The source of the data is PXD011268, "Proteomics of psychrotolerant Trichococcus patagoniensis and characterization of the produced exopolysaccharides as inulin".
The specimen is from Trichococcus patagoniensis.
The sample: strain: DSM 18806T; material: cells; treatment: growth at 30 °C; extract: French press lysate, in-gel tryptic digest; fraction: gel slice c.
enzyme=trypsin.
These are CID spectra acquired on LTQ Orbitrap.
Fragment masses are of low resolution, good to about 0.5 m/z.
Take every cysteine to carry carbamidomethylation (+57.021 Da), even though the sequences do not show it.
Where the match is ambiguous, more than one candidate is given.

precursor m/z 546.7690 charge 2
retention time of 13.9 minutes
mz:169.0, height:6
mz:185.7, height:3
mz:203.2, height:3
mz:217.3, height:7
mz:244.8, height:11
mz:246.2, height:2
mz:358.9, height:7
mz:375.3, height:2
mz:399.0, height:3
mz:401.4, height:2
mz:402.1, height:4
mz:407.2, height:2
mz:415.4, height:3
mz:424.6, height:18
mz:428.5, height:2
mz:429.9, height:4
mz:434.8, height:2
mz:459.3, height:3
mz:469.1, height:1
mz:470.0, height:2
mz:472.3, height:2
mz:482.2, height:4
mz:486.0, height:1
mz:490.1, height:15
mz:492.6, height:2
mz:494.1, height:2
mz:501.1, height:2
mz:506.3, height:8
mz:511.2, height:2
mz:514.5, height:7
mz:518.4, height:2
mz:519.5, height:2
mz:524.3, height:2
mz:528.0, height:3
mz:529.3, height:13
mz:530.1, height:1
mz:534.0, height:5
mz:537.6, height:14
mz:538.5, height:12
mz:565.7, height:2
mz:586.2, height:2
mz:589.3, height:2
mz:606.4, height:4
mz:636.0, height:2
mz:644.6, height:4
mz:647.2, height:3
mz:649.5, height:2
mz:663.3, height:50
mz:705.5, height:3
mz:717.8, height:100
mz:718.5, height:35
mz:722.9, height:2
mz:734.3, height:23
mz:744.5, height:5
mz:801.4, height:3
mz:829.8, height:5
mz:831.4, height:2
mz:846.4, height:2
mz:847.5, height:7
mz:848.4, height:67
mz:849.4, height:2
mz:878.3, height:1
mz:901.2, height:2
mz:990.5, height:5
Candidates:
1. LMNAGM[Oxidation]NVAR [secure, 99%]
Elemental formula: C43H77N15O14S2; Calculated monoisotopic mass: 1091.5216 Da; Backbone bonds with an ion: 4 of 9; Protein match: Pyruvate kinase (C8U37_10753, A0A2T5ILI6); Location: 23-32; Measured neutral mass: 1091.523 Da; Order not fixed by the main ion series: G5-R10
Identified fragments:
ion	m/z
b2	244.8
a4	402.1
y8++	424.6
y9++	490.1
precursor-H2O++	537.6
y6	663.3
y7	734.3
y8	848.4
y8 isotope	849.4
b9-NH3	901.2